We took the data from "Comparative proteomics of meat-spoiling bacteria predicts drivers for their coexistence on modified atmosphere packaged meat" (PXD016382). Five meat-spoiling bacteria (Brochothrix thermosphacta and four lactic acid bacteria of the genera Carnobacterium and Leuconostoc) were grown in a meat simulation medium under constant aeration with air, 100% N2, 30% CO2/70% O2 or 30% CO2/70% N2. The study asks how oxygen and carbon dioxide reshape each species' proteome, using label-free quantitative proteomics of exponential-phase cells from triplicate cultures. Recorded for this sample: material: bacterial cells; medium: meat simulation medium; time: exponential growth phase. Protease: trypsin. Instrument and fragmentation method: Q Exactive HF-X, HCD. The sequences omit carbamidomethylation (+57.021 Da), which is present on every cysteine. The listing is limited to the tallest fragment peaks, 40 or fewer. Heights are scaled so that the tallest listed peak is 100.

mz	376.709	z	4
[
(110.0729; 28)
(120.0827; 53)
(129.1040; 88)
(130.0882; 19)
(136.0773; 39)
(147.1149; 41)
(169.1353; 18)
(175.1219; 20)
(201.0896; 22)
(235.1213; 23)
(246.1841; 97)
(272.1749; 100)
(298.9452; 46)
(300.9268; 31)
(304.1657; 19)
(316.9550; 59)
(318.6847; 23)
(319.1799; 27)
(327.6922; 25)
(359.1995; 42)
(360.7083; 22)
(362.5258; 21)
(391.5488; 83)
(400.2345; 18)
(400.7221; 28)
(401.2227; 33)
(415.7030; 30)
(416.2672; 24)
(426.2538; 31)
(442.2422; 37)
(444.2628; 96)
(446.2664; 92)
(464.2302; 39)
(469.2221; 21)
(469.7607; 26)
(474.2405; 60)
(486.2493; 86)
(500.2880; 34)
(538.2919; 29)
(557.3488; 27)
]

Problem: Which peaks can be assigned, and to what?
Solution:
y1 +R 175.1219
y2 +P 272.1749
y3 +E 401.2227
y4 +V 500.2880
y7^2 +GDK 400.7221
y8^2 +M(ox) 474.2405
b4 444.2628
b5 +L 557.3488
y8-CH4SO^2 442.2422
b2-NH3^2 120.0827
b4-H2O 426.2538
a4 416.2672
precursor-CH4SO^4 360.7083

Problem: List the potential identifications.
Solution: RVSTLM(ox)GDKVEPR, 99%